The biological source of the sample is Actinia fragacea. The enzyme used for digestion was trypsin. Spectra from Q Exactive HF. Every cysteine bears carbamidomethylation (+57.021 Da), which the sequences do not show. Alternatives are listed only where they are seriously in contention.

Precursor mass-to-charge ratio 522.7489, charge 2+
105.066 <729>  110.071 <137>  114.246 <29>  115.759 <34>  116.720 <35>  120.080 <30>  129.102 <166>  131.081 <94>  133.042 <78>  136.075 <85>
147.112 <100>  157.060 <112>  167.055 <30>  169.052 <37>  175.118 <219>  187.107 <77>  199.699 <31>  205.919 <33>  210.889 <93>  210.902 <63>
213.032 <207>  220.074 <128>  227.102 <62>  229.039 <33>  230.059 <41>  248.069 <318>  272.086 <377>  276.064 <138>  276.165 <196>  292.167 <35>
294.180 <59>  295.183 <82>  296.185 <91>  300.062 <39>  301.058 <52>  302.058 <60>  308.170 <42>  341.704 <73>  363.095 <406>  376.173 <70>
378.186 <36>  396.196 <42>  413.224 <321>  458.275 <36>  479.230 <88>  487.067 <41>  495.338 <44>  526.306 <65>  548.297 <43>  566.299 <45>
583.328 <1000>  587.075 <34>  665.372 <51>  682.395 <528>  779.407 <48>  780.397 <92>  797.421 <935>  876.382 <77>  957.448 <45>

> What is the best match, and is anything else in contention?
#1 SCDVGIHTR [0.99]

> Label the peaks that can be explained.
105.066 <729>[unassigned]  110.071 <137>[immonium H]  114.246 <29>[unassigned]  115.759 <34>[unassigned]  116.720 <35>[unassigned]  120.080 <30>[unassigned]  129.102 <166>[unassigned]  131.081 <94>[unassigned]  133.042 <78>[immonium C(cam)]  136.075 <85>[unassigned]
147.112 <100>[unassigned]  157.060 <112>[unassigned]  167.055 <30>[unassigned]  169.052 <37>[unassigned]  175.118 <219>[y1]  187.107 <77>[unassigned]  199.699 <31>[unassigned]  205.919 <33>[unassigned]  210.889 <93>[unassigned]  210.902 <63>[unassigned]
213.032 <207>[unassigned]  220.074 <128>[a2]  227.102 <62>[unassigned]  229.039 <33>[unassigned]  230.059 <41>[b2-H2O]  248.069 <318>[b2]  272.086 <377>[unassigned]  276.064 <138>[internal CD]  276.165 <196>[y2]  292.167 <35>[y5^2]
294.180 <59>[unassigned]  295.183 <82>[unassigned]  296.185 <91>[unassigned]  300.062 <39>[unassigned]  301.058 <52>[unassigned]  302.058 <60>[unassigned]  308.170 <42>[internal GIH]  341.704 <73>[y6^2]  363.095 <406>[b3]  376.173 <70>[unassigned]
378.186 <36>[unassigned]  396.196 <42>[y3-NH3]  413.224 <321>[y3]  458.275 <36>[unassigned]  479.230 <88>[y8^2]  487.067 <41>[unassigned]  495.338 <44>[unassigned]  526.306 <65>[y4]  548.297 <43>[unassigned]  566.299 <45>[y5-NH3]
583.328 <1000>[y5]  587.075 <34>[unassigned]  665.372 <51>[y6-NH3]  682.395 <528>[y6]  779.407 <48>[y7-H2O]  780.397 <92>[y7-NH3]  797.421 <935>[y7]  876.382 <77>[unassigned]  957.448 <45>[y8]

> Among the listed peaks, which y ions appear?
y1, y2, y3, y4, y5, y6, y7 and y8.